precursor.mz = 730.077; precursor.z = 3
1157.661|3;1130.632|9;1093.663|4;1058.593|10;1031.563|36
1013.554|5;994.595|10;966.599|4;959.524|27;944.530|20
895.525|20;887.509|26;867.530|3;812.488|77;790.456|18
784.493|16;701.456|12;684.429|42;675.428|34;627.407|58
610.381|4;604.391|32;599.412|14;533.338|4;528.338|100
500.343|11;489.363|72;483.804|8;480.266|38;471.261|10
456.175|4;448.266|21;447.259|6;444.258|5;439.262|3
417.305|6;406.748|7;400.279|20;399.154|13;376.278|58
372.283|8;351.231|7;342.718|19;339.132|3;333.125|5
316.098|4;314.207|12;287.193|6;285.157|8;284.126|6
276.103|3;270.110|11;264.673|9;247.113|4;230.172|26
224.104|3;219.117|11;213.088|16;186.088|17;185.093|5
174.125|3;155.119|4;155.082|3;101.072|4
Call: (+229.16)-GLQVGQM(+15.99)VVSGPDADIK(+229.16)
Certainty: 0.99
Modified residues: a TMT 6/10/11-plex tag on the N-terminus, oxidation on M7 and a TMT 6/10/11-plex tag on K17 | Formula: C89[13C]8H164N22[15N]2O30S | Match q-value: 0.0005 | Protein match: Large ribosomal subunit protein uL2 (rplB, B8G1W9) | Protein positions: 109-125 | Organism: Desulfitobacterium hafniense | Peptide ends: one end was not made by the enzyme | Stretches of unproven order: none
Assignments:
1157.661|3 (b9);1130.632|9 (y9);1093.663|4 (b9-CH4SO);1058.593|10 (b8);1031.563|36 (y8)
1013.554|5 (y8-H2O);994.595|10 (b8-CH4SO);966.599|4 (?);959.524|27 (b7);944.530|20 (y7)
895.525|20 (b7-CH4SO);887.509|26 (y6);867.530|3 (?);812.488|77 (b6);790.456|18 (y5)
784.493|16 (a6);701.456|12 (?);684.429|42 (b5);675.428|34 (y4);627.407|58 (b4)
610.381|4 (b4-NH3);604.391|32 (y3);599.412|14 (a4);533.338|4 (?);528.338|100 (b3)
500.343|11 (a3);489.363|72 (y2);483.804|8 (?);480.266|38 (?);471.261|10 (?)
456.175|4 (?);448.266|21 (?);447.259|6 (?);444.258|5 (y6++);439.262|3 (?)
417.305|6 (?);406.748|7 (?);400.279|20 (b2);399.154|13 (int PDAD);376.278|58 (y1)
372.283|8 (a2);351.231|7 (?);342.718|19 (?);339.132|3 (?);333.125|5 (int GQM(+15.99))
316.098|4 (?);314.207|12 (?);287.193|6 (b1);285.157|8 (int QVG);284.126|6 (int PDA)
276.103|3 (int QM(+15.99));270.110|11 (int GPD);264.673|9 (?);247.113|4 (int M(+15.99)V);230.172|26 (tag ion)
224.104|3 (?);219.117|11 (int M(+15.99)V-CO);213.088|16 (int PD);186.088|17 (int GQ);185.093|5 (int PD-CO)
174.125|3 (?);155.119|4 (?);155.082|3 (int GP);101.072|4 (immonium Q)

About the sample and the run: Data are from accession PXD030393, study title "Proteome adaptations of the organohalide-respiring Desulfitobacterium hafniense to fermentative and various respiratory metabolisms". Sample origin: Desulfitobacterium hafniense DCB-2. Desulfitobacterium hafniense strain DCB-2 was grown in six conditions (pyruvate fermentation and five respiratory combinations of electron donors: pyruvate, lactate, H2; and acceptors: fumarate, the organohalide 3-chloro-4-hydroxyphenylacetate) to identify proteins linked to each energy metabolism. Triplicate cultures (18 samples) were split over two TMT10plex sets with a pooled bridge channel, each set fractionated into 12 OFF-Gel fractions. Experimental condition: strain: DCB-2; material: cells; extract: OFF-Gel peptide fraction; fraction: 02. The protease used was trypsin. Precursors were fragmented using HCD; instrument: Orbitrap Fusion Lumos.